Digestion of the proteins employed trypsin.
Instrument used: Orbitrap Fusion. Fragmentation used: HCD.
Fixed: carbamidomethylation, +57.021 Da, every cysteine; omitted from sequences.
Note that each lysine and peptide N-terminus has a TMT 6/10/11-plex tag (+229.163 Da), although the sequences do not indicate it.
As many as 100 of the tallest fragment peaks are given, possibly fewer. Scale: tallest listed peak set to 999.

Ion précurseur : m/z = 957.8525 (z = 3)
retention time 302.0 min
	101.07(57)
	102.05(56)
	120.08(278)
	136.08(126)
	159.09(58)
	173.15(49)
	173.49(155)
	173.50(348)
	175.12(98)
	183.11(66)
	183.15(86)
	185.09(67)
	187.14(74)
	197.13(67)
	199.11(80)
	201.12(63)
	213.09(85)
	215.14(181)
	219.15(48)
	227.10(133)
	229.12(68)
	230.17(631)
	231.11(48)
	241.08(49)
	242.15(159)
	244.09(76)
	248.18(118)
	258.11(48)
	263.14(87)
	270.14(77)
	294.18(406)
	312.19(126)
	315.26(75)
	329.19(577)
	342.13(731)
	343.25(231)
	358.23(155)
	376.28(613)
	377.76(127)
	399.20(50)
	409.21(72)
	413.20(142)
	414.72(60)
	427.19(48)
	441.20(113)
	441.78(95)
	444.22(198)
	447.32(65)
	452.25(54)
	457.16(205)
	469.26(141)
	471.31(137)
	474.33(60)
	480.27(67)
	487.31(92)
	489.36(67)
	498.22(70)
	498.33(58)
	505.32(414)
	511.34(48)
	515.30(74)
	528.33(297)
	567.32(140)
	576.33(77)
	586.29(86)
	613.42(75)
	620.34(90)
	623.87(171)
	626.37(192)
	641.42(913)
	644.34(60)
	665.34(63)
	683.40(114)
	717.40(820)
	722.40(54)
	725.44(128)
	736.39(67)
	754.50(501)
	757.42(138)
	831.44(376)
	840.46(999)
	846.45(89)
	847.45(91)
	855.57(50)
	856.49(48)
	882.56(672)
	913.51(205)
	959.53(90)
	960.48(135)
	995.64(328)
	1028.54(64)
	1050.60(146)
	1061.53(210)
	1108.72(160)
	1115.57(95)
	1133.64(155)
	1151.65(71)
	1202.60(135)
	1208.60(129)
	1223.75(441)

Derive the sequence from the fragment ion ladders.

The precursor appears at m/z 957.8525 with charge 3+; its neutral mass is 2870.536 Da.

Reading the y ions from the C-terminus, with water plus a proton (19.018) as the start:
y1 376.28: +357.26 = K(+229.16)
y2 505.32: +129.04 = E
y3 620.34: +115.02 = D
y4 717.40: +97.06 = P
y5 831.44: +114.04 = N
y6 960.48: +129.04 = E
y7 1061.53: +101.05 = T
y8 1208.60: +147.07 = F
What remains between the final y ion and the whole peptide (MH+)? 1662.94 = residues left unassigned

b ladder (N-terminus first), start = proton (1.007):
b1 358.23: +357.22 = Q with the terminal +229.16
b2 471.31: +113.08 = L/I
b3 528.33: +57.02 = G
b4 641.42: +113.09 = L/I
b5 754.50: +113.08 = L/I
b6 882.56: +128.06 = Q
b7 995.64: +113.08 = L/I
b8 1108.72: +113.08 = L/I
b9 1223.75: +115.03 = D

Given the precursor mass, the b ion at 1223.75 and the y ion at 1208.60 break bonds that are 440.20 apart: residues left unassigned

What the steps support is QLGLLQLLD[440.20]FTENPDEK; they leave the rest open. L stands for leucine or isoleucine, which have the same mass.

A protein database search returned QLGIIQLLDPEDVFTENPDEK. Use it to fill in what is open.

440.20 Da is PEDV, whose residues add up to 440.191.
The whole peptide comes to 2870.532 Da, against 2870.536 measured.

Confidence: 0.99
Annotation:
m/z 101.07: imm Q
m/z 102.05: imm E
m/z 120.08: imm F
m/z 230.17: intact tag
m/z 342.13: int(DPE)
m/z 358.23: b1+
m/z 376.28: y1+
m/z 441.20: int(PEDV)
m/z 457.16: int(DPED)
m/z 471.31: b2+
m/z 487.31: y2-H2O+
m/z 505.32: y2+
m/z 528.33: b3+
m/z 613.42: a4+
m/z 620.34: y3+
m/z 641.42: b4+
m/z 717.40: y4+
m/z 754.50: b5+
m/z 831.44: y5+
m/z 882.56: b6+
m/z 960.48: y6+
m/z 995.64: b7+
m/z 1061.53: y7+
m/z 1108.72: b8+
m/z 1208.60: y8+
m/z 1223.75: b9+